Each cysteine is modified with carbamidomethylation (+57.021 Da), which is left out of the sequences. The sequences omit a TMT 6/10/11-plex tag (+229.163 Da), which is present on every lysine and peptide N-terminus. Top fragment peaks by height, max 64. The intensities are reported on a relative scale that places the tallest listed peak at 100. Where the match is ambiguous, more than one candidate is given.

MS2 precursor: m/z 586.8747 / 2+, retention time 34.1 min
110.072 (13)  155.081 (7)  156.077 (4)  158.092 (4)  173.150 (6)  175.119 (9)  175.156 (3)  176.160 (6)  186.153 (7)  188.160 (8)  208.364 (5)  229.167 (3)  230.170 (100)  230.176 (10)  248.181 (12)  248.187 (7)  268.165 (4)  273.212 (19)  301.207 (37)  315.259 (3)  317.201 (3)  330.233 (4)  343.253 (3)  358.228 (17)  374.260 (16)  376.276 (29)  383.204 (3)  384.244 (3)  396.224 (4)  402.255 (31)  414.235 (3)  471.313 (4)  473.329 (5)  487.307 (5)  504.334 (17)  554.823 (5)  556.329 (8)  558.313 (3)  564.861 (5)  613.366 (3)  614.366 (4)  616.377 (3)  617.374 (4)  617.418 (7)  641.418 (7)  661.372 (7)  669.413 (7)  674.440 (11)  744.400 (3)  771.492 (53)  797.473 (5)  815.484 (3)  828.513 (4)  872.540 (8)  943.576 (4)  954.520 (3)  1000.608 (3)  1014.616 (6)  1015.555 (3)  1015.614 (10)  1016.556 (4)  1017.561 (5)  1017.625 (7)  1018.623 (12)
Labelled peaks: 376.276: y1, 504.334: y2, 617.418: y3, 674.440: y4, 771.492: y5, 872.540: y6, 301.207: b1, 402.255: b2, 556.329: b4, 669.413: b5, 797.473: b6, 487.307: y2-NH3, 384.244: b2-H2O, 273.212: a1, 374.260: a2, 471.313: a3, 641.418: a5, 155.081: int PG, 268.165: int PGL, 396.224: int PGLQ, 230.170: whole tag
Putative peptide: ATPGLQK [0.99]
Modifications: only the fixed ones; Elemental formula: C47[13C]8H95N11[15N]2O14; Precursor error: +1.5 ppm; Matched intensity: 61%; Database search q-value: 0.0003; Order not fixed by the main ion series: none

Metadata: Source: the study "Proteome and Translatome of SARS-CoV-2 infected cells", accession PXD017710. Material from Homo sapiens was analysed. Sample conditions: run type: fraction series; material: cells; fraction: 5. Enzyme: trypsin. Acquisition details: instrument Q Exactive HF, fragmentation HCD.